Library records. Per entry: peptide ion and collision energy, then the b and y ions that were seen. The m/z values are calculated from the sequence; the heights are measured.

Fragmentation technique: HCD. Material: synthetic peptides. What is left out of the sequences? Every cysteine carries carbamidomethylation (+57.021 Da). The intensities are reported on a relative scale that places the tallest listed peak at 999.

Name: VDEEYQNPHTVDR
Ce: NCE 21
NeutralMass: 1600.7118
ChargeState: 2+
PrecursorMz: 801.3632
mz: [290.146, 389.214, 473.188, 490.262, 565.273, 629.794, 694.315, 724.374, 751.829, 764.310, 838.417, 878.353, 966.475, 1112.464, 1129.538, 1427.607]
intensity: [185, 216, 165, 292, 246, 205, 879, 999, 256, 232, 567, 316, 348, 178, 274, 204]
assignment: ["y2", "y3", "b4", "y4", "y9(2+)", "y10(2+)", "y11(2+)", "y6", "y12(2+)", "b6", "y7", "b7", "y8", "b9", "y9", "b12"]

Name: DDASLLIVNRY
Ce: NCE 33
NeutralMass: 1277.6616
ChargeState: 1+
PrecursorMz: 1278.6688
mz: [231.061, 302.098, 338.182, 389.130, 452.225, 502.214, 551.294, 615.298, 664.378, 728.383, 777.462, 827.451, 890.546, 977.578, 1048.615, 1097.595, 1163.642]
intensity: [10, 25, 31, 63, 42, 158, 43, 295, 34, 92, 32, 33, 25, 31, 999, 82, 365]
assignment: ["b2", "b3", "y2", "b4", "y3", "b5", "y4", "b6", "y5", "b7", "y6", "b8", "y7", "y8", "y9", "b10", "y10"]

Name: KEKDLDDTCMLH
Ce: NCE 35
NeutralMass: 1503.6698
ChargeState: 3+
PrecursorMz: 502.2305
mz: [156.077, 258.145, 269.161, 280.620, 307.679, 331.143, 365.193, 386.240, 400.201, 422.706, 473.230, 553.245, 560.226, 560.232, 614.351, 624.273, 661.280, 688.795, 729.378, 776.307, 844.405, 891.333, 945.452, 1105.483, 1119.445, 1236.524]
intensity: [999, 31, 179, 32, 10, 26, 28, 11, 98, 25, 18, 20, 161, 161, 28, 9, 87, 12, 38, 57, 19, 34, 13, 9, 12, 7]
assignment: ["y1", "b2", "y2", "y4(2+)", "b5(2+)", "y5(2+)", "b6(2+)", "b3", "y3", "b7(2+)", "b8(2+)", "b9(2+)", "y9(2+)", "y4", "b5", "y10(2+)", "y5", "y11(2+)", "b6", "y6", "b7", "y7", "b8", "b9", "y9", "b10"]

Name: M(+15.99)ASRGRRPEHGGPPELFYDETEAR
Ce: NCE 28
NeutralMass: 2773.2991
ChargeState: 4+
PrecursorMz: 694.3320
mz: [175.119, 246.156, 375.199, 416.222, 436.883, 442.193, 469.234, 476.246, 501.585, 515.727, 529.270, 544.599, 572.269, 582.294, 597.799, 605.289, 616.280, 626.310, 631.316, 654.821, 675.336, 685.671, 703.347, 720.316, 724.013, 733.844, 767.027, 800.710, 816.395, 843.724, 872.937, 883.379, 946.471, 1030.448, 1143.532, 1272.574, 1369.627]
intensity: [49, 146, 69, 14, 37, 191, 191, 194, 61, 124, 40, 744, 28, 999, 31, 286, 17, 26, 963, 80, 20, 330, 48, 828, 268, 36, 108, 24, 323, 41, 386, 759, 259, 317, 65, 24, 31]
assignment: ["y1", "y2", "y3", "b7(2+)", "b12(3+)", "y7(2+)", "b13(3+)", "y4", "b14(3+)", "y8(2+)", "b9(2+)", "b15(3+)", "y9(2+)", "b16(3+)", "b10(2+)", "y5", "y16(3+)", "b11(2+)", "b17(3+)", "b12(2+)", "b6", "b18(3+)", "b13(2+)", "y6", "b19(3+)", "y12(2+)", "b20(3+)", "b21(3+)", "b15(2+)", "b22(3+)", "b16(2+)", "y7", "b17(2+)", "y8", "y9", "y10", "y11"]